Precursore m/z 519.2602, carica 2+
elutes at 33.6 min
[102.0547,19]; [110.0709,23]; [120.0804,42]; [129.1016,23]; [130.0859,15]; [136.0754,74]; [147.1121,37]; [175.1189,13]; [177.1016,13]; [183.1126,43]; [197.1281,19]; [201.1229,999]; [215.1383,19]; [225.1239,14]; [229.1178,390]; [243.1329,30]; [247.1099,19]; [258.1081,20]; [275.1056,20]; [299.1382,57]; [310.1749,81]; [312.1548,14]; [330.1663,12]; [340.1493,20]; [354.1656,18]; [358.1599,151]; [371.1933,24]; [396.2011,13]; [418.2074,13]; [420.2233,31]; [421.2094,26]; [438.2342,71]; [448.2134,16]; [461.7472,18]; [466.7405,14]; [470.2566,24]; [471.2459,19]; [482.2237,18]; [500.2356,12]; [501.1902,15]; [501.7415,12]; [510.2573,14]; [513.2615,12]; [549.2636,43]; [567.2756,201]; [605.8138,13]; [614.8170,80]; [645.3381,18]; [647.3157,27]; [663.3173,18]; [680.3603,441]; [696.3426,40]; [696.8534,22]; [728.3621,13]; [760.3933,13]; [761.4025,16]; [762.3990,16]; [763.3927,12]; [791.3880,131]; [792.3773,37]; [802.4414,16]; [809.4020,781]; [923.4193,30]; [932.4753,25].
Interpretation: DLELEQYK
Confidence: confident, 99%
Other contenders: nothing close
Modified residues: none | Precursor error: -1.8 ppm | Bond coverage: 7 of 7
Fragment annotation:
ion	m/z
immonium E	102.0547
y1-18	129.1016
y1-17	130.0859
immonium Y	136.0754
y1	147.1121
a2	201.1229
int(LE-28)	215.1383
int(LE-18)	225.1239
b2	229.1178
int(LE)	243.1329
int(EQ)	258.1081
y2	310.1749
a3	330.1663
b3-18	340.1493
b3	358.1599
int(LEQ)	371.1933
y6-18^2	396.2011
y3-18	420.2233
y3-17	421.2094
y3	438.2342
y7^2	461.7472
b4	471.2459
int(ELEQ)	500.2356
p-18^2	510.2573
y4-18	549.2636
y4	567.2756
y5	680.3603
y6-18	791.3880
y6-17	792.3773
y6	809.4020

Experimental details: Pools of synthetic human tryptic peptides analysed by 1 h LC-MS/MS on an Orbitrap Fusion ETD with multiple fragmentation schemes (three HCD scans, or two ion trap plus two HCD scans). The sample: run type: standard. The data were collected using HCD fragmentation. The peptides are synthetic standards.